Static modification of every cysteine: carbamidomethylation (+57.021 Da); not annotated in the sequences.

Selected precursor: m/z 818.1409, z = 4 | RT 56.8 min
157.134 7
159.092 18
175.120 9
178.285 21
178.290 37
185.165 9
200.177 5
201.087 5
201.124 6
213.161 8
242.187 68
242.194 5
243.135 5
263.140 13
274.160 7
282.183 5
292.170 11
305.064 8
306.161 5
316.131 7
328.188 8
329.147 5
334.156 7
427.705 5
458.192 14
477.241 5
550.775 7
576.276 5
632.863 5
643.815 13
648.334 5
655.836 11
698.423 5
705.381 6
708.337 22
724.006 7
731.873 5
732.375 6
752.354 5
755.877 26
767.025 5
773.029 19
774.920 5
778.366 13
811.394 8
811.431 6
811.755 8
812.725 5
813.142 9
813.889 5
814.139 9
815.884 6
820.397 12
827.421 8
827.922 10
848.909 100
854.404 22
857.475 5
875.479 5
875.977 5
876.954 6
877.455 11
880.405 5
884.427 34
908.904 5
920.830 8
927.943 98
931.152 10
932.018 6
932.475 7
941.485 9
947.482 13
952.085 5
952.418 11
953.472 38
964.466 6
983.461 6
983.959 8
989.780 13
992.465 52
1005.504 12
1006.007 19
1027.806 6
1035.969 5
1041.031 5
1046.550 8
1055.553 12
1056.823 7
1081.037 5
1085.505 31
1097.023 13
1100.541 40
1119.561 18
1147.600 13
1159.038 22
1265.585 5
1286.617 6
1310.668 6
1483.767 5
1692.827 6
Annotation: 175.120 is y1, 648.334 is y5, 947.482 is y8, 1046.550 is y9, 1147.600 is y10, 1310.668 is y11, 655.836 is y11^2, 755.877 is y13^2, 820.397 is y14^2, 848.909 is y15^2, 884.427 is y16^2, 927.943 is y17^2, 992.465 is y18^2, 1085.505 is y19^2, 724.006 is y19^3, 1159.038 is y20^2, 773.029 is y20^3, 329.147 is b4, 854.404 is b9, 427.705 is b9^2, 953.472 is b10, 477.241 is b10^2, 1100.541 is b11, 550.775 is b11^2, 1286.617 is b12, 643.815 is b12^2, 708.337 is b13^2, 815.884 is b16^2, 880.405 is b17^2, 811.394 is y14-18^2, 983.461 is y18-18^2, 983.959 is y18-17^2, 778.366 is b15-18^2, 813.889 is precursor-17^4, 201.087 is int GE[Methyl], 201.124 is int TV, 306.161 is int FW-28, 316.131 is int WE, 334.156 is int FW, 159.092 is imm(W), 814.139 is precursor-17^4 M+1
Assignment: AAGEKPENGVFWESAGEGE[Methyl]YTVADITKEDR
Confidence in the match: highly likely, 85%
Lower-ranked matches: none
Formula: C142H213N37O52; Monoisotopic mass: 3268.5160 Da; Error: +5.6 ppm; Matched intensity: 57%; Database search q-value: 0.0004

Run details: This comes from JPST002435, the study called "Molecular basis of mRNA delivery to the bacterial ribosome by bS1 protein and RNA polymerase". Sample organism: Escherichia coli. Experimental condition: fraction: peptide SEC fraction 7. Enzyme: trypsin. These are HCD spectra acquired on Orbitrap Fusion Lumos.